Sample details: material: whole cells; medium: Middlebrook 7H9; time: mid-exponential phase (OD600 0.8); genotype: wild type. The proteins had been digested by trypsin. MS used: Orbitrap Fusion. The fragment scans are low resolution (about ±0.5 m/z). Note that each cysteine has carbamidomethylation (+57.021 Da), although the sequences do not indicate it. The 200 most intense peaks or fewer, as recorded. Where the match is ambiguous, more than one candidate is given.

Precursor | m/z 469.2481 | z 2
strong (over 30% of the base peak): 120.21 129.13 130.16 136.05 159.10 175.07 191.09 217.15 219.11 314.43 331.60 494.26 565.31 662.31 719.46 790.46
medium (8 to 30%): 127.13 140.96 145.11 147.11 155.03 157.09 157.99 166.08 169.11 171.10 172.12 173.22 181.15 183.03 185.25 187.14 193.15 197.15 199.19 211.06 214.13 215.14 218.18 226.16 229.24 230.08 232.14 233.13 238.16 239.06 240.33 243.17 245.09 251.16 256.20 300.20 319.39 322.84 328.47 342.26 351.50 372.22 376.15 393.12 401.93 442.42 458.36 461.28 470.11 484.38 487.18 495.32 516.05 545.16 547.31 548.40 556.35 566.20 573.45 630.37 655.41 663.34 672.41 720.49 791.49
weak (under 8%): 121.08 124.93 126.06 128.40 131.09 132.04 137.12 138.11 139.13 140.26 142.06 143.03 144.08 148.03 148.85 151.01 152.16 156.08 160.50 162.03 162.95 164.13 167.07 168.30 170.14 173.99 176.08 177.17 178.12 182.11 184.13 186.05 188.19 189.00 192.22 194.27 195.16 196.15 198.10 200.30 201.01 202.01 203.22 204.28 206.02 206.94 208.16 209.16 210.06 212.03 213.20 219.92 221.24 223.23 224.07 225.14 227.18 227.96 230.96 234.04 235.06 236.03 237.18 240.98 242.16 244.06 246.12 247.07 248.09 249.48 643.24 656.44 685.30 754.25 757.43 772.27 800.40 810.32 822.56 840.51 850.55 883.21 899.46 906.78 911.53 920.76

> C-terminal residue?
R, that is, arginine.

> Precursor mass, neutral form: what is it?
(m/z − 1.00728) × 2 = 936.482 Da.

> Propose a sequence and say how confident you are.
FAGPATFAR
Confidence: 0.99

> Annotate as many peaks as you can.
- y1-H2O, 157.09
- y1, 175.07
- a2, 191.09
- b2-H2O, 201.01
- b2, 219.11
- y2, 246.12
- a3, 248.09
- y6^2+, 331.60
- y3-NH3, 376.15
- y3, 393.12
- y4, 494.26
- y4 isotope, 495.32
- y5-H2O, 547.31
- y5, 565.31
- y5 isotope, 566.20
- y6, 662.31
- y6 isotope, 663.34
- y7, 719.46
- y7 isotope, 720.49
- y8, 790.46
- y8 isotope, 791.49

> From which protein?
Agmatinase (MSMEI_4349, I7GDH8), residues 19 to 27.

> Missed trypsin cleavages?
It has none.

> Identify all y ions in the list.
y1, y2, y3, y4, y5, y6, y7 and y8.

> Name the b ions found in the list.
b2.